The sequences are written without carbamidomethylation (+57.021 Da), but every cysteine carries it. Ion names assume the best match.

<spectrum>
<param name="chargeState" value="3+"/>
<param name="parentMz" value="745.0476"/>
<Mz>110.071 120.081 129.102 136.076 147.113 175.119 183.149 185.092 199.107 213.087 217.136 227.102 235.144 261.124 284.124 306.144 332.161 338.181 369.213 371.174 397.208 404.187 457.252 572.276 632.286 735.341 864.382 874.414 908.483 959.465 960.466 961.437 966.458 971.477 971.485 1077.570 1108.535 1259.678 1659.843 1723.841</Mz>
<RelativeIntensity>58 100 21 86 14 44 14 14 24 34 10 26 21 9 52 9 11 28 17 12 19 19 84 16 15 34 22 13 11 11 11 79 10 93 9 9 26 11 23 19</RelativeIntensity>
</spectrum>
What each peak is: y(1) 175.119; y(3) 404.187; y(8) 971.477; y(9) 1108.535; y(15) 1723.841; b(4) 397.208; y(15)-CH4SO 1659.843; a(2) 183.149; a(4) 369.213; internal-PDA 284.124; internal-IAM[+15.9949] 332.161; Imm-H 110.071
Ranking:
- IPDAIAM[+15.9949]VNALHPELLDNDR (90%)
Molecular formula: C96H157N27O32S | Calculated mass: 2232.1209 Da | Precursor mass error: +0.0 ppm | Explained intensity: 35% | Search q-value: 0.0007 | Residues whose order the peaks leave open: I1-A4, A6-L11, P13-D17, N18-D19

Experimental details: The study's record names Spodoptera frugiperda and Trichoplusia ni. Recorded for this sample: strain: Sf21; material: cells; extract: tryptic peptides, high pH reversed-phase prefractionated; method: MaxQuant Andromeda peak list, HCD FTMS. The enzyme used for digestion was trypsin. The peak lists were processed by MaxQuant, which moves fragments of known charge to their 1+ m/z.